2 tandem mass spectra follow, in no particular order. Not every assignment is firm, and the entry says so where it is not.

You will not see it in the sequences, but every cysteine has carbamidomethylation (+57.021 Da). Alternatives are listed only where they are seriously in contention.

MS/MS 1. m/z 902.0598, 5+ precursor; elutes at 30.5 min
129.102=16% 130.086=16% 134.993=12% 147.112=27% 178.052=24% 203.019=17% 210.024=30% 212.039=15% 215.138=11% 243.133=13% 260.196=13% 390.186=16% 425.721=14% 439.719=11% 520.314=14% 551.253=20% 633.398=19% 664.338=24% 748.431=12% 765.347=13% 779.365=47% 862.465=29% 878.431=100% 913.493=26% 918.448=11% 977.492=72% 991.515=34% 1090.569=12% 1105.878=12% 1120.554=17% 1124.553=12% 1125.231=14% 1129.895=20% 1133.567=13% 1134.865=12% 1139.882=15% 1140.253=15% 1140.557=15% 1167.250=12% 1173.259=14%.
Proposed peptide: LGEHNIDVLEGNEQFINAAKIITHQNFNGNTLDNDIMLIK
Confidence: tentative
Measured neutral mass: 4505.263 Da
Assignments: 147.112 y1 +K | 260.196 y2 +I | 551.253 b5 | 664.338 b6 +I | 779.365 b7 +D | 390.186 b7++ | 878.431 b8 +V | 439.719 b8++ | 991.515 b9 +L | 1120.554 b10 +E | 129.102 y1-H2O | 130.086 y1-NH3

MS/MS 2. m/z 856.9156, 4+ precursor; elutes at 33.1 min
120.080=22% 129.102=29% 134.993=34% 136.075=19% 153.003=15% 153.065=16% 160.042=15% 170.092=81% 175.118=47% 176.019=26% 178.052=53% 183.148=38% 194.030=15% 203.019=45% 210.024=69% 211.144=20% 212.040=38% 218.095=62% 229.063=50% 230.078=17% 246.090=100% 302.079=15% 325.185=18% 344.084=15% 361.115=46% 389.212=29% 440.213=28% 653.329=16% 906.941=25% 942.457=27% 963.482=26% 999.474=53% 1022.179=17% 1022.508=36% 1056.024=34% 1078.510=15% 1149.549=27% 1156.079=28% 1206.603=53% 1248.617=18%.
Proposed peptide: NMDPLNDNVTSLLNASSDKFVADLW[Dioxidation]KDVDR
Confidence: speculative
Measured neutral mass: 3423.633 Da
Assignments: 175.118 y1 +R | 389.212 y3 +VD | 963.482 y7 | 1078.510 y8 +D | 1149.549 y9 +A | 1248.617 y10 +V | 906.941 y15++ | 942.457 y16++ +A | 999.474 y17++ +N | 1056.024 y18++ +L | 1156.079 y20++ +SL | 1206.603 y21++ +T | 1022.179 y27+++ | 246.090 b2 +NM | 361.115 b3 +D | 229.063 b2-NH3 | 344.084 b3-NH3 | 218.095 a2 | 183.148 int(PL-CO) | 211.144 int(PL) | 230.078 int(ND) | 325.185 int(PLN) | 440.213 int(DPLN) | 120.080 imm(F) | 1022.508 y27+++ isotope

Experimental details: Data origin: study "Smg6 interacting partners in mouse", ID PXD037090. The sample was prepared from Mus musculus. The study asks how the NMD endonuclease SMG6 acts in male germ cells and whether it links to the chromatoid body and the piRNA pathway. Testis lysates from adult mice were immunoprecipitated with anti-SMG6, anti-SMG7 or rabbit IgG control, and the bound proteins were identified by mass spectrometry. Digestion protease: trypsin. Acquisition: HCD on LTQ Orbitrap Elite.